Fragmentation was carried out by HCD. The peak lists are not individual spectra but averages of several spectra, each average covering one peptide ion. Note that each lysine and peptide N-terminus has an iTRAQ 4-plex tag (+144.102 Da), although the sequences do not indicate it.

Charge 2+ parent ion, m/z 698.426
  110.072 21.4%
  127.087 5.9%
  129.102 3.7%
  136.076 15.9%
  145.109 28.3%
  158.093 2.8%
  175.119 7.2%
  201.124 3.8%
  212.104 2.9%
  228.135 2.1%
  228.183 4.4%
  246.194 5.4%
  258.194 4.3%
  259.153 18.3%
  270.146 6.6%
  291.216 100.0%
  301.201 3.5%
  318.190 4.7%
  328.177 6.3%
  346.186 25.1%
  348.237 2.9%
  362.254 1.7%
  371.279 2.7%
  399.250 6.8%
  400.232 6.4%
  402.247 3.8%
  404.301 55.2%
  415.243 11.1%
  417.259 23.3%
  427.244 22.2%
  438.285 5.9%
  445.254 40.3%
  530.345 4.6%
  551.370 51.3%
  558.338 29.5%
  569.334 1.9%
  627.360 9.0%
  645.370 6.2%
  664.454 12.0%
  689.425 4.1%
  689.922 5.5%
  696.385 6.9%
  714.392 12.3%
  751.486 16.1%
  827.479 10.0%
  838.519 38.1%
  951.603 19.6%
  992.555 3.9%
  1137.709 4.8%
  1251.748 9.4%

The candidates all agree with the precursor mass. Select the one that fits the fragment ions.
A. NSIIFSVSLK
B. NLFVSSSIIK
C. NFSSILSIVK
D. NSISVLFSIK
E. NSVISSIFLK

E, peptide NSVISSIFLK. The b and y ion matches total 7 for A, 6 for B, 4 for C, 9 for D and 14 for E.

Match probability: 99%
Labelled peaks: 291.216: y1, 404.301: y2, 551.370: y3, 664.454: y4, 751.486: y5, 838.519: y6, 951.603: y7, 1137.709: y9, 259.153: b1, 346.186: b2, 445.254: b3, 558.338: b4, 645.370: b5, 992.555: b8, 328.177: b2-H2O, 427.244: b3-H2O, 627.360: b5-H2O, 714.392: b6-H2O, 827.479: b7-H2O, 318.190: a2, 417.259: a3, 530.345: a4, 689.425: parent-H2O++, 689.922: parent-NH3++, 201.124: int IS, 145.109: intact tag